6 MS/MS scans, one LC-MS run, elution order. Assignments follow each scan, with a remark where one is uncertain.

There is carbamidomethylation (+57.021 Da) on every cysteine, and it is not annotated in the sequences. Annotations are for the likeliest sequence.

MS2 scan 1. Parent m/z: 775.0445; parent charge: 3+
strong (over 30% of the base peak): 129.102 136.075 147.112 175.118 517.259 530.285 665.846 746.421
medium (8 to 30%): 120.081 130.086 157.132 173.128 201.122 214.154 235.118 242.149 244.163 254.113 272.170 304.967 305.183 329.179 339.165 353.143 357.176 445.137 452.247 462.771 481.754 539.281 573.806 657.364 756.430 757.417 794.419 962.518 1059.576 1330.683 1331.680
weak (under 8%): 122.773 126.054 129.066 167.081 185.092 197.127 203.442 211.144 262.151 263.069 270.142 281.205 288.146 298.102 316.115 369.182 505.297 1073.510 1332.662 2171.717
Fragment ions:
- 175.12: y_1
- 657.36: y_6
- 794.42: y_7
- 962.52: y_9
- 481.75: y_9^2+
- 1059.58: y_10
- 530.29: y_10^2+
- 573.81: y_11^2+
- 1330.68: y_13
- 665.85: y_13^2+
- 316.12: b_3
- 298.10: b_3-H2O
- 445.14: b_4-H2O
- 329.18: internal SIQ
- 1331.68: y_13 13C
Candidate sequences:
1. EADM(ox)SSIQIPSSPPAHGSPQLR with an M+2 precursor	90%
PTMs: oxidation on M4 | Bond coverage: 8 of 21 | Protein match: Serine/threonine-protein phosphatase 6 regulatory subunit 1 (Ppp6r1, Q7TSI3) | Taxon: Mus musculus

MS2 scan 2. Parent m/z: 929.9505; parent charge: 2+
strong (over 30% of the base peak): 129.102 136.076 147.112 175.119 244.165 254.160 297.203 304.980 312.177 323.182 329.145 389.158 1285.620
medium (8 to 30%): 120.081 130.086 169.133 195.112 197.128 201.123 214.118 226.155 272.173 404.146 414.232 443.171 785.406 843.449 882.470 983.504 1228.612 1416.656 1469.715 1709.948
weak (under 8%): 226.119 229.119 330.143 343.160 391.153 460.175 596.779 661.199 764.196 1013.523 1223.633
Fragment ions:
- 175.12: y_1
- 312.18: y_2
- 882.47: y_7
- 1013.52: y_8
- 1228.61: y_10
- 1285.62: y_11
- 1416.66: y_12
- 214.12: b_2
- 329.15: b_3
- 343.16: internal NDL
Candidate sequences:
1. VNDLMGTNMTILQDHR with an M+1 precursor	99%
PTMs: none | Bond coverage: 9 of 15 | Protein match: Centrosomal protein of 63 kDa (Cep63, Q3UPP8) | Taxon: Mus musculus

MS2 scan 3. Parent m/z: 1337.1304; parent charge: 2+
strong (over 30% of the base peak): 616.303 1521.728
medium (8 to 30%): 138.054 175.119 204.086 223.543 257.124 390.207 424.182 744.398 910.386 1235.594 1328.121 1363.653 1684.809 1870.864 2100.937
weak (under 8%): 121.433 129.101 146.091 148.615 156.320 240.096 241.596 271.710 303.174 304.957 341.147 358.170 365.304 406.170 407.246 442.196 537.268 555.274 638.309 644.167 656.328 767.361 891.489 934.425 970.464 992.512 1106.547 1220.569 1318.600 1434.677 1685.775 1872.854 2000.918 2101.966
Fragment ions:
- 175.12: y_1
- 303.17: y_2
- 390.21: y_3
- 616.30: y_5
- 744.40: y_6
- 992.51: y_8
- 1106.55: y_9
- 1235.59: y_10
- 1363.65: y_11
- 1434.68: y_12
- 1521.73: y_13
- 1684.81: y_14
- 1870.86: y_15
- 2100.94: y_17
- 257.12: b_2
- 358.17: b_3
- 240.10: b_2-NH3
- 341.15: b_3-NH3
- 442.20: b_4-NH3
- 555.27: b_5-NH3
- 656.33: b_6-NH3
- 970.46: b_8-H2O
- 1220.57: b_10-H2O
- 1328.12: p-NH3^2+
Candidate sequences:
1. QQTTLTEWYSAQENTFKPESQR with an M+1 precursor	99%
PTMs: none | Bond coverage: 16 of 21 | Protein match: 3'-5' RNA helicase YTHDC2 (Ythdc2, B2RR83) | Taxon: Mus musculus

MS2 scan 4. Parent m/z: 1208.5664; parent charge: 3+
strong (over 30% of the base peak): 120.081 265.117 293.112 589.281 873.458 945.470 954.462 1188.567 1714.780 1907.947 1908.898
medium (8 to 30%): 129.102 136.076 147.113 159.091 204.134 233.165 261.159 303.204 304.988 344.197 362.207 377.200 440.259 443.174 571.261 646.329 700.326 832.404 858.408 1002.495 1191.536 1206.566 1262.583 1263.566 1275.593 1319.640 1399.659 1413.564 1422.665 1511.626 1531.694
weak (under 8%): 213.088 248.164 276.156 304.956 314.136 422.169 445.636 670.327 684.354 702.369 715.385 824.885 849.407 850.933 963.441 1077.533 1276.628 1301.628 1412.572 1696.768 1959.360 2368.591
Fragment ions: no ion series assigned
Candidate sequences: none found

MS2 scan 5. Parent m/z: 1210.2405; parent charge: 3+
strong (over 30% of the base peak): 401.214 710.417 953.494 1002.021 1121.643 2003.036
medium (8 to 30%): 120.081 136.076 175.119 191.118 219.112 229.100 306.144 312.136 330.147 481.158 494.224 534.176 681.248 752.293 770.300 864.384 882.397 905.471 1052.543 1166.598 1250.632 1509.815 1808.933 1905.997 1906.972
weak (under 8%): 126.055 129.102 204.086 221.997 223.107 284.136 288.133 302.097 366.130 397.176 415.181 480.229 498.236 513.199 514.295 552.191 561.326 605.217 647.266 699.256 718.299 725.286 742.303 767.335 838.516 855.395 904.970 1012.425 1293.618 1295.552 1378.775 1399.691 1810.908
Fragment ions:
- 175.12: y_1
- 401.21: y_3
- 514.30: y_4
- 710.42: y_6
- 838.52: y_7
- 1121.64: y_9
- 561.33: y_9^2+
- 1378.78: y_12
- 1509.82: y_13
- 1808.93: y_16
- 904.97: y_16^2+
- 1906.00: y_17
- 953.49: y_17^2+
- 2003.04: y_18
- 1002.02: y_18^2+
- 1052.54: y_19^2+
- 1166.60: y_21^2+
- 1250.63: y_23^2+
- 219.11: b_2
- 306.14: b_3
- 699.26: b_6
- 770.30: b_7
- 1012.43: b_9
- 1295.55: b_12
- 288.13: b_3-H2O
- 681.25: b_6-H2O
- 752.29: b_7-H2O
- 191.12: a_2
- 742.30: a_7
- 229.10: internal PM
- 284.14: internal PW
- 302.10: internal DDA
- 312.14: internal PMT-H2O
- 330.15: internal PMT
- 366.13: internal SYD
- 415.18: internal DDAL
- 481.16: internal SYDD
- 494.22: internal PPPSD
- 498.24: internal PAPMT
- 513.20: internal FSYD
- 120.08: immonium F
- 136.08: immonium Y
- 905.47: y_16^2+ 13C
Candidate sequences:
1. AFSYDDALEDPAPMTPPPSDMGSIPWKPVIPER with an M+2 precursor	99%
PTMs: none | Bond coverage: 19 of 32

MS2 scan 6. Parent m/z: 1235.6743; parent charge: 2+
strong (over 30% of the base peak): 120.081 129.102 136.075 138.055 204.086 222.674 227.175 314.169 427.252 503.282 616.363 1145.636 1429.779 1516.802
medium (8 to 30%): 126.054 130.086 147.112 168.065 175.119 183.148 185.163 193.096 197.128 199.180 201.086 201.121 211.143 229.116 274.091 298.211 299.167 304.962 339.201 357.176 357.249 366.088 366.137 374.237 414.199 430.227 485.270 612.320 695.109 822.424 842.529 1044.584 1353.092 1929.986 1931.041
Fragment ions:
- 147.11: y_1
- 374.24: y_3
- 503.28: y_4
- 616.36: y_5
- 842.53: y_7
- 1044.58: y_9
- 1145.64: y_10
- 1429.78: y_13
- 1516.80: y_14
- 1929.99: y_18
- 227.18: b_2
- 298.21: b_3
- 427.25: b_4
- 129.10: y_1-H2O
- 130.09: y_1-NH3
- 485.27: y_4-H2O
- 822.42: b_8-H2O
- 199.18: a_2
- 201.09: internal AE
- 201.12: internal LS
- 229.12: internal DL
- 299.17: internal LGQ
- 314.17: internal IAE
- 357.18: internal QDL
- 414.20: internal LGQD
Candidate sequences:
1. LIAELGQDLSGNITSDLILENIK with an M+1 precursor	99%
PTMs: none | Bond coverage: 13 of 22 | Protein match: THO complex subunit 2 (Thoc2, B1AZI6) | Taxon: Mus musculus

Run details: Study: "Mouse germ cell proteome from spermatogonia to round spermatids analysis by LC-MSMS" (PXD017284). The sample derives from Mus musculus. Experimental condition: material: male germ cells; fraction: fraction 3. Digestion protease: trypsin. Precursors were fragmented using HCD; instrument: Q Exactive HF.